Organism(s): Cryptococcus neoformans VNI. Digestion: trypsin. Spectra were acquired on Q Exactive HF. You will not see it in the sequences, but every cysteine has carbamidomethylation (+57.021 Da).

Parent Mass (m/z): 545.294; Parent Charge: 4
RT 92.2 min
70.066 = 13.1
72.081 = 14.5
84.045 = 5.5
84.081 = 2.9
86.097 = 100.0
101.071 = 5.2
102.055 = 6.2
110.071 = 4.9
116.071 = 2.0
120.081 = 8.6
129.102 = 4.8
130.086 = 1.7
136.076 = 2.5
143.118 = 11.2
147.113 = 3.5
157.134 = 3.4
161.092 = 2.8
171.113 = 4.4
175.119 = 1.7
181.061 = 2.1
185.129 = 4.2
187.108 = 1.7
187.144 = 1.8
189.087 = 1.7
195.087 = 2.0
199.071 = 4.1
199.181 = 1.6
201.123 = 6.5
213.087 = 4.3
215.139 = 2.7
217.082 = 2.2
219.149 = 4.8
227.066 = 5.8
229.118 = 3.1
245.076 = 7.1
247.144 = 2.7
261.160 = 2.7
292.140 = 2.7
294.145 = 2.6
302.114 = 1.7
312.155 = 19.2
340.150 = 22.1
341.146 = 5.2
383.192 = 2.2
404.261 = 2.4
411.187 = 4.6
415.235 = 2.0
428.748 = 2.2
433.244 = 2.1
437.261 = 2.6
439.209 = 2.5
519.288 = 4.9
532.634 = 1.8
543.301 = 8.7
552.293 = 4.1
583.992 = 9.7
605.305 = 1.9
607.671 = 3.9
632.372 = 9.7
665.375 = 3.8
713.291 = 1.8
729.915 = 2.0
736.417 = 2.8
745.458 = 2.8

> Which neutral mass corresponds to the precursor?
The value is 2177.147 Da, the product of (m/z − 1.00728) and 4.

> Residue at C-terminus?
That is lysine (K).

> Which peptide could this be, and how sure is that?
EDIAPGHFIIPDQIIDRTK, very high

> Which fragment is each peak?
70.066: imm(P); 84.045: imm(E-H2O); 84.081: imm(K-NH3); 86.097: imm(L/I); 101.071: imm(Q); 102.055: a1; 110.071: imm(H); 116.071: y2-NH3^2; 120.081: imm(F); 129.102: y1-H2O; 130.086: y1-NH3; 147.113: y1; 157.134: internal-IA-CO; 185.129: internal-IA; 195.087: internal-GH; 201.123: internal-DI-CO; 213.087: internal-PD; 217.082: a2; 227.066: b2-H2O; 229.118: internal-DI; 245.076: b2; 261.160: internal-FI; 292.140: internal-PGH; 340.150: b3-H2O; 341.146: internal-PDQ; 404.261: y3; 411.187: b4-H2O; 428.748: y7-NH3^2; 437.261: y7^2; 439.209: internal-PGHF; 519.288: y4; 532.634: y13^3; 543.301: y9^2; 552.293: internal-PGHFI; 583.992: y15^3; 607.671: y16^3; 632.372: y5; 665.375: internal-PGHFII; 729.915: y12^2; 745.458: y6

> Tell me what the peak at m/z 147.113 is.
m/z 147.113 is identified as y1, representing the last residue (K), charge 1+.

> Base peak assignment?
At m/z 86.097: imm(L/I), corresponding to the immonium ion of leucine or isoleucine.

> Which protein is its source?
S-methyl-5'-thioadenosine phosphorylase (CNAG_00165, J9VDD8), residues 126 to 144.

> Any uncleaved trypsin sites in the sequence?
Missed cleavages: 1; C-terminal to R17.